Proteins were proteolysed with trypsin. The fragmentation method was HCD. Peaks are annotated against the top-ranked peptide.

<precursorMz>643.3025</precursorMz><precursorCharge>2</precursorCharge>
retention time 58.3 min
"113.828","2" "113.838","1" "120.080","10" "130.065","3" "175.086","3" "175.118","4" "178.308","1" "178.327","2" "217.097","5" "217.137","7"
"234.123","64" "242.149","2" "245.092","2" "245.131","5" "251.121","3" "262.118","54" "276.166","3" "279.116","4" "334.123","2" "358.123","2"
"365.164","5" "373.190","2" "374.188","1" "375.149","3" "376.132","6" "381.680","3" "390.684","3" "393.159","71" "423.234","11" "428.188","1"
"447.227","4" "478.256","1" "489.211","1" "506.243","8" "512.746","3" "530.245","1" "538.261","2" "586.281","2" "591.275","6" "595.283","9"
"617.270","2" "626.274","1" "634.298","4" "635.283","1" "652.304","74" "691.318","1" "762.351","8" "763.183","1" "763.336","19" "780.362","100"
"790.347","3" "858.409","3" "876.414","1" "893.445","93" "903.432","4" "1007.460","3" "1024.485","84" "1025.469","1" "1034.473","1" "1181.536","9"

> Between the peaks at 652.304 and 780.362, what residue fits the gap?
gap=128.058; residue=glutamine (Q); residue mass=128.059

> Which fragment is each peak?
y1+ (175.12) | y2+ (276.17) | y3+ (423.23) | y4+ (538.26) | y5+ (595.28) | y6+ (652.30) | y7+ (780.36) | y7++ (390.68) | y8+ (893.45) | y8++ (447.23) | y9+ (1024.49) | y9++ (512.75) | y10++ (586.28) | b2+ (262.12) | b3+ (393.16) | b4+ (506.24) | b5+ (634.30) | b6+ (691.32) | y6-NH3+ (635.28) | y7-H2O+ (762.35) | y7-NH3+ (763.34) | y7-H2O++ (381.68) | y8-NH3+ (876.41) | y9-NH3+ (1007.46) | b2-NH3+ (245.09) | b3-H2O+ (375.15) | b3-NH3+ (376.13) | b4-NH3+ (489.21) | b5-NH3+ (617.27) | a2+ (234.12) | a3+ (365.16) | internal-MI-CO (217.14) | internal-IQ (242.15) | internal-MI (245.13) | internal-FM-CO (251.12) | internal-FM (279.12) | internal-MIQ (373.19) | imm F (120.08)

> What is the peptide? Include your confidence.
NFMIQGGDFTR
Posterior probability: 99%
Also possible: none in contention

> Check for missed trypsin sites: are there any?
Zero.

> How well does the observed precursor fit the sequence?
Error -1.3 ppm vs. calculated m/z 643.3033.

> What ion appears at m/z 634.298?
m/z 634.298 is due to b5+, that is, the first 5 residues (NFMIQ), charge 1+.